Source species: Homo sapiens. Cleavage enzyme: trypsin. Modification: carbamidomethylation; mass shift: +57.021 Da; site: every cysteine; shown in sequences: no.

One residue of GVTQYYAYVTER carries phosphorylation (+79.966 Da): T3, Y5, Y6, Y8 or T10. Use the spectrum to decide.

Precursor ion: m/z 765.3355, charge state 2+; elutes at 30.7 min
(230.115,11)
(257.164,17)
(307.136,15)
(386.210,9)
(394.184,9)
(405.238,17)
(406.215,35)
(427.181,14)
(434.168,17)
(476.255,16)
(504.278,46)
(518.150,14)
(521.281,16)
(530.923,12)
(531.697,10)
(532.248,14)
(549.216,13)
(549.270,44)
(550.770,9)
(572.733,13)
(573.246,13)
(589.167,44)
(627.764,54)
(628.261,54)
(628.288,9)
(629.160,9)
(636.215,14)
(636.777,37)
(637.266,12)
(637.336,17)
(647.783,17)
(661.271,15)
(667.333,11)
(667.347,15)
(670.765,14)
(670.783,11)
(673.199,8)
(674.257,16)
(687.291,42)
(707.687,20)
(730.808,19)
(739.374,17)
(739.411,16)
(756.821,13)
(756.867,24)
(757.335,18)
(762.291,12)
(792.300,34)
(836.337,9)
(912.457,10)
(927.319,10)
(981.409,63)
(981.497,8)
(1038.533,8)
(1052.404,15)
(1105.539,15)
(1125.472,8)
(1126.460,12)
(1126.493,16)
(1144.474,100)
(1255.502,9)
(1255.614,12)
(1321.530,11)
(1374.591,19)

Assigned site Y6: GVTQYY(+79.97)AYVTER. Ion(s) b5 at 549.270 and y7 at 981.409: match for Y6, no match for Y5. The observation of y5 at 667.347 and b6 at 792.300 is consistent with Y6 and inconsistent with Y8. The ions b5 at 549.270, y7 at 981.409 and y8 at 1144.474 fit Y6 and not T3.

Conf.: near certain, 99%
Annotated peaks: 230.115 [internal TQ], 386.210 [b4], 504.278 [y4], 532.248 [b5-NH3], 549.270 [b5], 572.733 [y8^2], 627.764 [y9-H2O^2], 628.261 [y9-NH3^2], 636.777 [y9^2], 667.347 [y5], 687.291 [y10^2], 756.821 [p-NH3^2], 792.300 [b6], 981.409 [y7], 1125.472 [b9], 1126.460 [y8-H2O], 1144.474 [y8], 1255.502 [y9-NH3]